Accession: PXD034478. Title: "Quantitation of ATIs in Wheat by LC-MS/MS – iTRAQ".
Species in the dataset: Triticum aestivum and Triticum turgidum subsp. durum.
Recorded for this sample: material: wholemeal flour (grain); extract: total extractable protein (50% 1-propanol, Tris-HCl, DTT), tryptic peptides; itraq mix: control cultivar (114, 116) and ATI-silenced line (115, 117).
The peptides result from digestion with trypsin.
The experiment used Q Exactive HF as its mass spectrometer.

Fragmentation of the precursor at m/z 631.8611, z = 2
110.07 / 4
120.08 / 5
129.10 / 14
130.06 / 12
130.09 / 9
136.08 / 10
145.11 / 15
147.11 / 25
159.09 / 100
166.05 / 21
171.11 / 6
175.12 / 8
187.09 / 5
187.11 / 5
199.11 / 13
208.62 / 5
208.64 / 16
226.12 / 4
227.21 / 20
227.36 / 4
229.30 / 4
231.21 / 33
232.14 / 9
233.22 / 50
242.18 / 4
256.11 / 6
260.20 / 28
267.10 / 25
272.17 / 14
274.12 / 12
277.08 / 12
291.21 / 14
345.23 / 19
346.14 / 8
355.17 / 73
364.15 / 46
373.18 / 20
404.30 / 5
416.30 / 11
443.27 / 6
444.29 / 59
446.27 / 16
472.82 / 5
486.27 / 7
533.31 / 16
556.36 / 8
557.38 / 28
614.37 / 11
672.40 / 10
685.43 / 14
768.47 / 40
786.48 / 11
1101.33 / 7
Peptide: (itraq4)-SLVLQTLPTM(ox)
Probability correct: 99%
Molecular formula: C53[13C]3H99N12[15N]O17S | Backbone bonds with an ion: 9 of 9 | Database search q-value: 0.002 | Observed mass: 1261.708 Da | Peptide ends: one end was not made by the enzyme
Fragment assignments: whole tag at 145.11; y1 at 166.05; b1 at 232.14; y2 at 267.10; b2 at 345.23; y3-H2O at 346.14; y3 at 364.15; a3 at 416.30; b3 at 444.29; b4 at 557.38; b5 at 685.43; b6-H2O at 768.47; b6 at 786.48